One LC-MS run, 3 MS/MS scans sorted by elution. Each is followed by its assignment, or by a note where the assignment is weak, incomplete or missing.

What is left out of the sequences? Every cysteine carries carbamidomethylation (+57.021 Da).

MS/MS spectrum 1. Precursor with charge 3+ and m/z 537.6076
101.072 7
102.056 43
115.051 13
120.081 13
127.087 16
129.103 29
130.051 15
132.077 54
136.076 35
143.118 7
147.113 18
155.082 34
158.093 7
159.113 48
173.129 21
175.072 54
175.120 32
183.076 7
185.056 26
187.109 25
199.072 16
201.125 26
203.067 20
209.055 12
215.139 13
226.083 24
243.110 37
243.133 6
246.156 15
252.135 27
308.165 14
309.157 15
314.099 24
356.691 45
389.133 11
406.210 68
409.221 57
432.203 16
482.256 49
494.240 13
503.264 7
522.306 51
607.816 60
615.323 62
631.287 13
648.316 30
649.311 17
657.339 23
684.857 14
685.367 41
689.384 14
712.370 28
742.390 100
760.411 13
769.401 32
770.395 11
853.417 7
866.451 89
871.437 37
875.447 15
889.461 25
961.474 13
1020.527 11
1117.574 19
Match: NQPGPPGPPGPPGSAGAR - confident
Modified residues: none; Calculated mass: 1609.7961 Da; Protein's organism: Homo sapiens; Precursor neutral mass: 1609.801 Da
Marked peaks:
101.072	immonium Q
158.093	y1-17
175.120	y1
226.083	b2-17
243.110	b2
246.156	y2
252.135	int. PGP
308.165	y7^2
309.157	int. GPPG
356.691	y8^2
406.210	int. PGPPG
482.256	y11^2
494.240	b5
503.264	int. PGPPGP
607.816	y14^2
615.323	y7
631.287	b7-17
648.316	b7
684.857	y16^2
712.370	y8
769.401	y9
866.451	y10
1020.527	y12
1117.574	y13

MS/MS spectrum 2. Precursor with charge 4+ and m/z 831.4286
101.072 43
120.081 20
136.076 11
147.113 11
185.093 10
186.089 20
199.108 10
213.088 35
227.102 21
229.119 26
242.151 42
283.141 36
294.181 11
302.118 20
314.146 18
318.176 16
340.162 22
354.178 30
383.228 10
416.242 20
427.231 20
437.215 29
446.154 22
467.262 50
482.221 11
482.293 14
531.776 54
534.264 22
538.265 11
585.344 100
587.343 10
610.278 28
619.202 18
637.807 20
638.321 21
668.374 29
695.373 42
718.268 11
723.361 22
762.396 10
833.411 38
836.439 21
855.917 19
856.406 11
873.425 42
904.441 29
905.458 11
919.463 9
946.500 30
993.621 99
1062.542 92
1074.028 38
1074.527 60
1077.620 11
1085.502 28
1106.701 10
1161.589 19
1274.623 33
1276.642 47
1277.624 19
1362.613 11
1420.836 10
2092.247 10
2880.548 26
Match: VEPGQAIPLTAVPGQGPPPGGQPDPELLQFCR - fairly confident
Modified residues: only the fixed ones; Calculated mass: 3321.6816 Da; Protein's organism: Homo sapiens; Precursor neutral mass: 3321.685 Da
Marked peaks:
101.072	immonium Q
120.081	immonium F
229.119	b2
283.141	int. PGQ
340.162	int. PGQG
354.178	int. PGQA
383.228	int. PLTA
437.215	int. PGQGP
467.262	int. PGQAI
482.221	y3
531.776	y8^2
610.278	y4
695.373	b7
723.361	y5
836.439	y6
855.917	y15^2
904.441	y16^2
1062.542	y8
1074.028	y20^2
1074.527	y20^2 iso1
1274.623	y10

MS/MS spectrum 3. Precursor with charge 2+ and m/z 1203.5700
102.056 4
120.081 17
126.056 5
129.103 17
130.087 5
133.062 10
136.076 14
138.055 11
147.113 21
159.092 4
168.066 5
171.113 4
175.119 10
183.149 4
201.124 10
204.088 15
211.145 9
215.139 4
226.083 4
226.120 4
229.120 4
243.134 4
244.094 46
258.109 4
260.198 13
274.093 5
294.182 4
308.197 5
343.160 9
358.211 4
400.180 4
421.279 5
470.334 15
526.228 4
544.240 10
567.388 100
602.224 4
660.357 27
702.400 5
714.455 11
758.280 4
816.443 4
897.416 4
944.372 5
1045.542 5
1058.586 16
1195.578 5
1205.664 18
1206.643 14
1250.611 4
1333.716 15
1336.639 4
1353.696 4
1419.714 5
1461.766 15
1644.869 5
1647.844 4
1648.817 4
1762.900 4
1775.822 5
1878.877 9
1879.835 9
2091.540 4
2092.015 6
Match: DQVGEDNWQQFSEQFPPLLK isolated at M+1 - leaning; DQVGEDN[+0.9840]WQQFSEQFPPLLK - doubtful
The 1 Da shift has two readings: isotope or deamidation.
Protein's organism: Homo sapiens; Precursor neutral mass: 2405.125 Da (M+1 peak)
Marked peaks, taking the likeliest candidate:
102.056	immonium E
120.081	immonium F
129.103	y1-18
130.087	y1-17
147.113	y1
159.092	immonium W
183.149	int. PL-28
211.145	int. PL
226.083	b2-18
244.094	b2
258.109	int. EQ
260.198	y2
308.197	int. PPL
343.160	b3
400.180	b4
421.279	int. PPLL
470.334	y4
567.388	y5
714.455	y6
944.372	b8
1058.586	y9
1205.664	y10
1333.716	y11
1461.766	y12
1647.844	y13

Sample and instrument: The specimen is from Homo sapiens. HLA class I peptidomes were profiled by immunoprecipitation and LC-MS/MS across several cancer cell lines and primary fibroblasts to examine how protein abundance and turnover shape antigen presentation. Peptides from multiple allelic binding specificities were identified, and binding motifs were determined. The sample: material: cells; extract: HLA class I bound peptides (immunoprecipitation); fraction: SCX fraction 1. MS2 fragmentation method: HCD.